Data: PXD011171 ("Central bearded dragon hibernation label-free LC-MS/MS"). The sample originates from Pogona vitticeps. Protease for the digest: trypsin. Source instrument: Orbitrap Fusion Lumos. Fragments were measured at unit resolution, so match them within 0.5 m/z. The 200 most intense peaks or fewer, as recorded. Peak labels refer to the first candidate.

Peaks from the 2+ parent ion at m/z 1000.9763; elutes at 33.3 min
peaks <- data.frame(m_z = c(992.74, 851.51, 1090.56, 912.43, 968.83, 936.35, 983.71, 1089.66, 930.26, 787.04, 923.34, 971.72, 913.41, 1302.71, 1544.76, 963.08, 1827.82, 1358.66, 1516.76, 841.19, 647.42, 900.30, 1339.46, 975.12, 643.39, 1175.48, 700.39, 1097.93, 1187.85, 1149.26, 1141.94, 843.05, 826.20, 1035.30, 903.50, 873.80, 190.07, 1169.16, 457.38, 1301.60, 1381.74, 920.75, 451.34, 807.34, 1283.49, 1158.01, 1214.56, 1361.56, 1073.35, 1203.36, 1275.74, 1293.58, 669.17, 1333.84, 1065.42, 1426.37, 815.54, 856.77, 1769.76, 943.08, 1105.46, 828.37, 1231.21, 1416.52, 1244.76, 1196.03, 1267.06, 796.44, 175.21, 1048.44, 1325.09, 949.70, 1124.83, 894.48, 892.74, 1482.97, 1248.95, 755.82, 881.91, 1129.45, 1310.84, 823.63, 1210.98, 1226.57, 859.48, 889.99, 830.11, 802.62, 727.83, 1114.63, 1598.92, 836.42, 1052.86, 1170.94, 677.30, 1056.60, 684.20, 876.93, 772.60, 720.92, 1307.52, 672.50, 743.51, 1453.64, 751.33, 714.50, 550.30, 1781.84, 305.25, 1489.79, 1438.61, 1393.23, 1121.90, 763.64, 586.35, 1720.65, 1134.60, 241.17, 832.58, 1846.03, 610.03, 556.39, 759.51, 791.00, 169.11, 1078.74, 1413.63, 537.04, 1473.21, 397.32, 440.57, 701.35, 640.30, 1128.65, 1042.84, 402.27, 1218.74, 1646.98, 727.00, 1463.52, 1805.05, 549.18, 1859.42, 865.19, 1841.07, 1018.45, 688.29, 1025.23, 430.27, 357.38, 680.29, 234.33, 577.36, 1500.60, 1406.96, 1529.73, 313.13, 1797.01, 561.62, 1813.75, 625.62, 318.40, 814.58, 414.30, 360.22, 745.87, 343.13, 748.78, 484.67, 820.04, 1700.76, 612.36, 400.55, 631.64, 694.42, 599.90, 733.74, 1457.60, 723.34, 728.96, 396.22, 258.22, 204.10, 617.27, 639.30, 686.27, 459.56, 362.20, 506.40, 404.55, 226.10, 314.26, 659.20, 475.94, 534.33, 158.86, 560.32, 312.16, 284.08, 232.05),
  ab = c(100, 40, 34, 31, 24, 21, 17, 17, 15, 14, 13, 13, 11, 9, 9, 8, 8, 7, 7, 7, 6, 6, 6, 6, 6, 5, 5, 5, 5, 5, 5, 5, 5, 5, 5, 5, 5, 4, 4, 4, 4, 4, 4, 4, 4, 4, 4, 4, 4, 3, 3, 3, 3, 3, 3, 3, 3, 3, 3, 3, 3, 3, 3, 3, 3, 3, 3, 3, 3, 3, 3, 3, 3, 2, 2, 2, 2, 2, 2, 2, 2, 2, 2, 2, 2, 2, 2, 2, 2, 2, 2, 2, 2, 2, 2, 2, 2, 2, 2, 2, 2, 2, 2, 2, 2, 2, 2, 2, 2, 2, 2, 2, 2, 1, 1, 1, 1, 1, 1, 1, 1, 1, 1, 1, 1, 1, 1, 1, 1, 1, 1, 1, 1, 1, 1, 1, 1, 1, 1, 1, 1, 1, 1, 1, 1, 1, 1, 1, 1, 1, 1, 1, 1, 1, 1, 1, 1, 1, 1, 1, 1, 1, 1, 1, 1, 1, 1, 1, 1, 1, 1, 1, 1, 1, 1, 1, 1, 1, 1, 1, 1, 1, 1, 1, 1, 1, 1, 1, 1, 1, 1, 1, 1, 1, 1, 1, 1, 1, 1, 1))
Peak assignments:
- 175.21: y1 +R
- 457.38: y4 +PKG
- 643.39: y6 +SV
- 903.50: y8 +ME
- 1089.66: y10 +GE
- 1301.60: y12 +PD
- 700.39: b6
- 912.43: b8 +PD
- 1358.66: b12
- 1544.76: b14 +SV
- 1769.76: b16 +PK
- 894.48: b8-H2O
- 1516.76: a14
- 701.35: b6 isotope
- 913.41: b8 isotope
Proposed sequence: KGDENRPDGEMESVPKGR
Match confidence: strong, 90%
Next best: none
Modifications: none
Explained intensity: 15%
Protein: Eukaryotic translation initiation factor 4B (EIF4B, A0A6J0SHE3)
Organism: Pogona vitticeps
Measured neutral mass: 1999.938 Da
Order not shown by the fragments: K1-R6, P7-D8, G9-E10, M11-E12, S13-V14, P15-K16